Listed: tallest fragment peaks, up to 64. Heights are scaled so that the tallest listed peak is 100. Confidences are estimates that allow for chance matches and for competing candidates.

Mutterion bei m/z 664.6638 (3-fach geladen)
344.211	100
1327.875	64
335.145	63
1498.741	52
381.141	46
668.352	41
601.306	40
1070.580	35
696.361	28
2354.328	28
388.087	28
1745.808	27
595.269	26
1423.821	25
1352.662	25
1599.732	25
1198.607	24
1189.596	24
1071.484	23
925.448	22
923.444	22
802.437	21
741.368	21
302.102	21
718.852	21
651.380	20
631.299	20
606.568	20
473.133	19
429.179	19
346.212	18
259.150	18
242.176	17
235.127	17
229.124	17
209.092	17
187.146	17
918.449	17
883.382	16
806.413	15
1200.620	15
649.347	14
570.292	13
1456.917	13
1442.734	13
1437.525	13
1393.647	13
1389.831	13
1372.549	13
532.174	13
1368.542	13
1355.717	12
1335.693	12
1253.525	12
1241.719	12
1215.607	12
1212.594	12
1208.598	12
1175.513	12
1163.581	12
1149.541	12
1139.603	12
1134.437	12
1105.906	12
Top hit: [-17.0265]-QPGDIYHQTWARYFVK (99%)
Elemental formula: C95H130N24O24
Calculated monoisotopic mass: 1990.9690 Da
Explained intensity: 15%
Organism: Homo sapiens
Order not shown by the fragments: Q1-P2, G3-D4, I5-Y6, H7-Q8, T9-Y13, F14-V15
Fragment matches: y8 = 1070.580, y10 = 1335.693, y10(2+) = 668.352, b2 = 209.092, b4 = 381.141, b13 = 1599.732, b15(2+) = 923.444, y11-NH3(2+) = 741.368

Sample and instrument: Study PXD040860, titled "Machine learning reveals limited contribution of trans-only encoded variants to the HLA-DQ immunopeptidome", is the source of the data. The sample under study is from Homo sapiens. The sample: run type: fraction series; strain: IHW09093; material: HLA-homozygous B lymphoblastoid cells; medium: RPMI with 15% fetal bovine serum and sodium pyruvate; extract: HLA-DQ-bound peptides (SPVL3 antibody affinity eluate); fraction: RP-HPLC fraction 24. Measurement was carried out with no protease digestion. Recorded on TripleTOF 5600.